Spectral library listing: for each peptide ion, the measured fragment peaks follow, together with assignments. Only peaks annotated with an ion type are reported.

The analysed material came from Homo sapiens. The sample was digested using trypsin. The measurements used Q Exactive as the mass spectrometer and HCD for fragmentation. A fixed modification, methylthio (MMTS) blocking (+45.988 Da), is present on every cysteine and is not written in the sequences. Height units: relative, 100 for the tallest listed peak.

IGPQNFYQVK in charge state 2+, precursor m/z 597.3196
84.0449=11 immonium Q-17
84.0814=11 immonium K-17
86.0969=100 immonium L/I
101.0713=31 immonium Q
120.0808=10 immonium F
127.0867=16 int(GP-28)
129.1022=21 y(1)-18
130.0862=17 y(1)-17
136.0756=22 immonium Y
143.1177=6 a(2)
147.1126=44 y(1)
155.0813=15 int(GP)
171.1126=14 b(2)
198.1230=6 int(PQ-28)
226.1183=30 int(PQ)
246.1809=22 y(2)
283.1415=15 int(GPQ)
340.1602=7 int(PQN)
374.2383=9 y(3)
503.7518=19 y(8)-17^2
512.2662=89 y(8)^2
532.2668=9 y(9)-17^2
537.3019=30 y(4)
540.7762=20 y(9)^2
684.3694=14 y(5)
798.4127=49 y(6)
909.4471=14 y(7)-17
926.4716=17 y(7)
1023.5260=8 y(8)
1080.5442=15 y(9)
How sure: near certain, 99%

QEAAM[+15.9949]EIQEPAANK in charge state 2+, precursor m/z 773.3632
129.1022=52 y(1)-18
147.1127=31 y(1)
230.1132=19 a(2)
241.0815=8 b(2)-17
258.1078=41 b(2)
261.1557=35 y(2)
277.0851=11 int(M[+15.9949]E)
312.1173=34 b(3)-17
329.1443=23 b(3)
332.1914=11 y(3)
355.1613=9 int(QEP)
383.1547=37 b(4)-17
500.2829=100 y(5)
530.1873=35 b(5)-17
611.3135=9 y(6)-18
629.3242=19 y(6)
659.2332=26 b(6)-17
740.3618=25 y(7)-17
757.3809=27 y(7)
870.4728=30 y(8)
999.5098=28 y(9)
How sure: near certain, 99%